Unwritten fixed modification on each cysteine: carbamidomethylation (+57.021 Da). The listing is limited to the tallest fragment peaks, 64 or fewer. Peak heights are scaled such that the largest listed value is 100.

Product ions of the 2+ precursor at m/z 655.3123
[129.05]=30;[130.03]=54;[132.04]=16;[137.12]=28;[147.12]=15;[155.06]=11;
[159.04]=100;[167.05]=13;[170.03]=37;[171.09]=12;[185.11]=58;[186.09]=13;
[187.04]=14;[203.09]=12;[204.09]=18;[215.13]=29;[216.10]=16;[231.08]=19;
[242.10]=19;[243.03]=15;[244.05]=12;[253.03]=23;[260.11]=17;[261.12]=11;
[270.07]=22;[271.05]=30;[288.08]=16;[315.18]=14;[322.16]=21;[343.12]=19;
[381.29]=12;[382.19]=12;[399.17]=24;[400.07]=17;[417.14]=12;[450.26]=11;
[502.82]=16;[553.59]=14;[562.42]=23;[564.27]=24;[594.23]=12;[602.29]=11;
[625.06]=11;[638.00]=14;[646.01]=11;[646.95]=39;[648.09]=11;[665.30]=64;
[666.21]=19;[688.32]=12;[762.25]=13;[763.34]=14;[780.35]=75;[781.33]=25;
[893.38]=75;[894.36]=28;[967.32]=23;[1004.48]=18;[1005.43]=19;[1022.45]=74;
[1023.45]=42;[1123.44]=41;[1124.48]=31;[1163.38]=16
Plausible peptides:
* WTELDTNQHR[Label:13C(6)15N(4)] | 99%
PTMs: a heavy SILAC label on R10; Theoretical neutral mass: 1308.6086 Da; Explained intensity: 48%; Cleavages seen: 9 of 9; Source protein: Striatin-interacting protein 1 (STRIP1, Q5VSL9); Position in protein: 114-123; Organism: Homo sapiens; Precursor neutral mass: 1308.610 Da
Fragment assignments:
167.05 y1-H2O
185.11 y1
260.11 a2
270.07 b2-H2O
288.08 b2
322.16 y2
399.17 b3-H2O
417.14 b3
450.26 y3
562.42 y9++
564.27 y4
665.30 y5
666.21 y5 iso1
763.34 y6-NH3
780.35 y6
781.33 y6 iso1
893.38 y7
894.36 y7 iso1
1004.48 y8-H2O
1005.43 y8-NH3
1022.45 y8
1023.45 y8 iso1
1123.44 y9
1124.48 y9 iso1

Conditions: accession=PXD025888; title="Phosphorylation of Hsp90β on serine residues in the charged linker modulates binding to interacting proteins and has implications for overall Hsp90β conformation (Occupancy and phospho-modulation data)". Derived from Homo sapiens. Instrument = Orbitrap Fusion. Expect fragment mass errors of up to 0.5 m/z.